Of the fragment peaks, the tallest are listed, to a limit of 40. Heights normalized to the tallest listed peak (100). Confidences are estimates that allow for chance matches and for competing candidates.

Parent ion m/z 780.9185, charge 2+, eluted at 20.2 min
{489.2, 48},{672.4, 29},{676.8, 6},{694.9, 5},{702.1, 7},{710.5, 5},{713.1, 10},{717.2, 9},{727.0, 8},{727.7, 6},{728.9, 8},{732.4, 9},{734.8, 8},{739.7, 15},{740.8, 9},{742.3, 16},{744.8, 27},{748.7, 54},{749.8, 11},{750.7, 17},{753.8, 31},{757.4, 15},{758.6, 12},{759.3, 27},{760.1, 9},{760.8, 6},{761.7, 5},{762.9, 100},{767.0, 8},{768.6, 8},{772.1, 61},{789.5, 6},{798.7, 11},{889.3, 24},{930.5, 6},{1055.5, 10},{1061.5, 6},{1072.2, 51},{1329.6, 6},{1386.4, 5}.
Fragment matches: [(772.1, "parent-H2O²⁺"), (1072.2, "b(8)"), (489.2, "y(4)"), (672.4, "b(4)"), (759.3, "y(7)-NH3"), (889.3, "y(8)"), (757.4, "a(5)"), (1055.5, "b(8)-NH3"), (760.1, "y(7)-NH3 13C"), (1061.5, "y(10)"), (1386.4, "b(11)")]
Sequence: [+229.1629]-NRGDLTADSVQR, 0.90
Chemical formula: C60[13C]4H110N21[15N]O23; Mass error: +0.4 ppm; Bond coverage: 4 of 11; Protein match: Guided entry of tail-anchored proteins factor CAMLG (CAMLG, P49069); Position in protein: 135-146; Neutral mass: 1559.822 Da; Residues the ladder does not order: N1-R2, G3-D4, L5-D8, S9-Q11

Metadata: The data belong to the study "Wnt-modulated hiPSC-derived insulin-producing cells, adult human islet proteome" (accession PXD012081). The sample analysed here came from Homo sapiens. Cleaved with trypsin. These are CID spectra acquired on Orbitrap Fusion. Fragment masses are of low resolution, good to about 0.5 m/z.